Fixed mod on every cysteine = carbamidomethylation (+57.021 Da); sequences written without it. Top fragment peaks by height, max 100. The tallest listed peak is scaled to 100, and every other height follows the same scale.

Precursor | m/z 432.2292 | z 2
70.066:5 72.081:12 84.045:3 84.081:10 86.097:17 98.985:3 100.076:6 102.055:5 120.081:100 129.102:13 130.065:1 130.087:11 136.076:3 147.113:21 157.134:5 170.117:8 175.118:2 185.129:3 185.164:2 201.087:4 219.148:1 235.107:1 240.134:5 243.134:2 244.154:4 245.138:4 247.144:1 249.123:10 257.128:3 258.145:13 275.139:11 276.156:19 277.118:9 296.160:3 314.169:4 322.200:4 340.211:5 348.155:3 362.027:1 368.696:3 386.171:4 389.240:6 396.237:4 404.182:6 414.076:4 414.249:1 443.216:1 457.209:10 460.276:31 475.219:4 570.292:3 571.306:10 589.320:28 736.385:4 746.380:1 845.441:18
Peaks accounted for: 72.081 is immonium V; 84.045 is immonium E-H2O; 84.081 is immonium K-NH3; 86.097 is immonium L/I; 100.076 is a1; 102.055 is immonium E; 120.081 is immonium F; 129.102 is y1-H2O; 130.087 is y1-NH3; 147.113 is y1; 157.134 is internal AI-CO; 185.129 is internal AI; 201.087 is internal EA; 243.134 is internal IE; 247.144 is a2; 249.123 is internal FE-CO; 257.128 is b2-H2O; 258.145 is y2-H2O; 275.139 is b2; 276.156 is y2; 277.118 is internal FE; 296.160 is internal EAI-H2O; 314.169 is internal EAI; 348.155 is internal FEA; 368.696 is y6 2+; 386.171 is b3-H2O; 389.240 is y3; 404.182 is b3; 443.216 is internal EAIE; 457.209 is b4-H2O; 460.276 is y4; 475.219 is b4; 570.292 is b5-H2O; 571.306 is y5-H2O; 589.320 is y5; 736.385 is y6
Best candidate: [Formyl]-VFEAIEK
Assignment confidence: 85%
Molecular formula: C40H62N8O13 | Calculated mass: 862.4436 Da | Matched intensity: 83% | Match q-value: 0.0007 | Protein match: Alpha-1,4 glucan phosphorylase (SMACR_09126, A0A8S8ZGG3) | Protein positions: 794-800 | Neutral mass: 862.444 Da | Order not fixed by the main ion series: none

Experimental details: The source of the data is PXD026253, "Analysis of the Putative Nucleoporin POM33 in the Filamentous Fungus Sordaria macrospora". Sample organism: Sordaria macrospora. The sample: material: mycelium; medium: biomalt maize medium (BMM), liquid; time: 3 days growth; extract: anti-TagRFP-T pulldown, in-gel tryptic digest. The protein sample was treated with trypsin for digestion. Instrument: Q Exactive HF. Note that fragments of known charge are reported as if singly charged.